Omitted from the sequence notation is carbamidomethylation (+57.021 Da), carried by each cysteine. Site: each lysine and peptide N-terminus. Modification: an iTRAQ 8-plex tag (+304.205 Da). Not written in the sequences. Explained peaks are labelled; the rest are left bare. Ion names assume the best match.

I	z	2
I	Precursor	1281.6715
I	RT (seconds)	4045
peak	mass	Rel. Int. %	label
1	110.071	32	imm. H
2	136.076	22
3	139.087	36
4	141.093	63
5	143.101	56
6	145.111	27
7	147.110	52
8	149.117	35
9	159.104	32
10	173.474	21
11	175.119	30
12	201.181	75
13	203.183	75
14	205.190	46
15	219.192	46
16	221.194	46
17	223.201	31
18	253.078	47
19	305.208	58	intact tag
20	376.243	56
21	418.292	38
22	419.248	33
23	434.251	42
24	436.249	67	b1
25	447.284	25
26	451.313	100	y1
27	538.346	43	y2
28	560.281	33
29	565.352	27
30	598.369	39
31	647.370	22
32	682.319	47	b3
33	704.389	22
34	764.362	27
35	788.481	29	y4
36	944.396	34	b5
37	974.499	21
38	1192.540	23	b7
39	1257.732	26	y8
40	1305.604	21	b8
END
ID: MMDFDTFLPMLQHISK, probability 0.90
PTMs: only the fixed ones
Calculated monoisotopic mass: 2561.3306 Da
Error: -0.8 ppm
Bond coverage: 8 of 15
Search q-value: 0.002
Precursor neutral mass: 2561.328 Da
Residues the ladder does not order: M2-D3, F4-D5, T6-F7, P9-Q12, H13-I14

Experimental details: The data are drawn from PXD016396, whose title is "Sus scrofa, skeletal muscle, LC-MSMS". The specimen is from Sus scrofa domesticus. Recorded for this sample: run type: fraction series; strain: Duroc x Landrace x Large White crossbred; material: longissimus dorsi skeletal muscle; multiplexed diets: control (1.31% lysine), lysine deficiency (0.83% lysine), lysine rescue, pooled reference; fraction: 12. Peptides were generated by digestion with trypsin. Setup: Orbitrap Fusion, HCD.